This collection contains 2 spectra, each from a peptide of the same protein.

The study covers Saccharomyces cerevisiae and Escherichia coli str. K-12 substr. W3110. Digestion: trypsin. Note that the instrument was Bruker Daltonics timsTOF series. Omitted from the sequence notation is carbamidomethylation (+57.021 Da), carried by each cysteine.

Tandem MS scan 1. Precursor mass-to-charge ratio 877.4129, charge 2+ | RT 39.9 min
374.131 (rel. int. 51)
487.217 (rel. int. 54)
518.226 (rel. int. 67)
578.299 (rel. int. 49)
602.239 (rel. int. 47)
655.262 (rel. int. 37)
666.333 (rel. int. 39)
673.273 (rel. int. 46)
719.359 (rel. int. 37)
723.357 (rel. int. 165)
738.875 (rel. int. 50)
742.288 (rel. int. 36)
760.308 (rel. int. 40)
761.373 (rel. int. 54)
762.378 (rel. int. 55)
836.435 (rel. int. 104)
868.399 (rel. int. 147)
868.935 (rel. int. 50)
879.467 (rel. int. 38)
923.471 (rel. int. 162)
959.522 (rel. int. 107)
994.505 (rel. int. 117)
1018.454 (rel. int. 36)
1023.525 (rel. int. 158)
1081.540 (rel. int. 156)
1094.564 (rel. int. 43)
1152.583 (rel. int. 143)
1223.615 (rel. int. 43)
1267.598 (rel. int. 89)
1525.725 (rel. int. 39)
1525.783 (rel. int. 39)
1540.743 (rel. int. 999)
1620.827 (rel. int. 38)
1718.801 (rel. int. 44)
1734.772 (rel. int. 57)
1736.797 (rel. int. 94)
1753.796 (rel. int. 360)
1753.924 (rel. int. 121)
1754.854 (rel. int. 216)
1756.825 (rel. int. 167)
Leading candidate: NDSGIDASASIGSAWFR [0.99]
Assignments: 374.131: b4 | 487.217: b5 | 602.239: b6 | 655.262: b7-H2O | 666.333: y5 | 673.273: b7 | 719.359: y14++ | 723.357: y6 | 742.288: b8-H2O | 760.308: b8 | 836.435: y7 | 868.399: precursor-H2O++ | 923.471: y8 | 994.505: y9 | 1081.540: y10 | 1152.583: y11 | 1267.598: y12

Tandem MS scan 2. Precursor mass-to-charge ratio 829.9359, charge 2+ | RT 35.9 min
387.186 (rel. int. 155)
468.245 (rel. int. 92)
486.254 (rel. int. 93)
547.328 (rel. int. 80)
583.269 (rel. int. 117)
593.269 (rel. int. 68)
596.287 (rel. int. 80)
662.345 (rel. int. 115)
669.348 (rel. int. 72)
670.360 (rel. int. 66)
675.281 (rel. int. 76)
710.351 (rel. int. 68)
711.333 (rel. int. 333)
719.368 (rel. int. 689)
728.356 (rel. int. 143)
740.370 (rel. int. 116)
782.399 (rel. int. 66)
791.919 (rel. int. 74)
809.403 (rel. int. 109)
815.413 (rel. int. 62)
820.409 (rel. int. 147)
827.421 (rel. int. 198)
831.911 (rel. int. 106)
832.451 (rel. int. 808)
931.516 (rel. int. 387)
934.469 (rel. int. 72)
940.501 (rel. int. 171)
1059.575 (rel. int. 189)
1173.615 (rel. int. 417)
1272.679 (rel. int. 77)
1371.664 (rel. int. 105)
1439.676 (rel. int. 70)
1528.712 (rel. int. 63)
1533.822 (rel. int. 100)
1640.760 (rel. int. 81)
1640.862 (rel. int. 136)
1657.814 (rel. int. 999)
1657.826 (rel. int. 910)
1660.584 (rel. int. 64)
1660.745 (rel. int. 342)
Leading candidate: GTLDVNQVIGDTTAVR [0.99]
Assignments: 387.186: b4 | 468.245: b5-H2O | 486.254: b5 | 583.269: b6-NH3 | 662.345: y6 | 710.351: b7-H2O | 711.333: b7-NH3 | 719.368: y7 | 728.356: b7 | 809.403: b8-H2O | 815.413: y8-NH3 | 827.421: b8 | 832.451: y8 | 931.516: y9 | 940.501: b9 | 1059.575: y10 | 1173.615: y11 | 1272.679: y12

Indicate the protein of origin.
Catecholate siderophore receptor Fiu (fiu, Q8X7W7, Escherichia coli).

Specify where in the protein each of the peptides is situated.
NDSGIDASASIGSAWFR (179-195), GTLDVNQVIGDTTAVR (197-212).

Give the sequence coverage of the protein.
The sequence coverage is 33 of 760 residues, equal to 4%.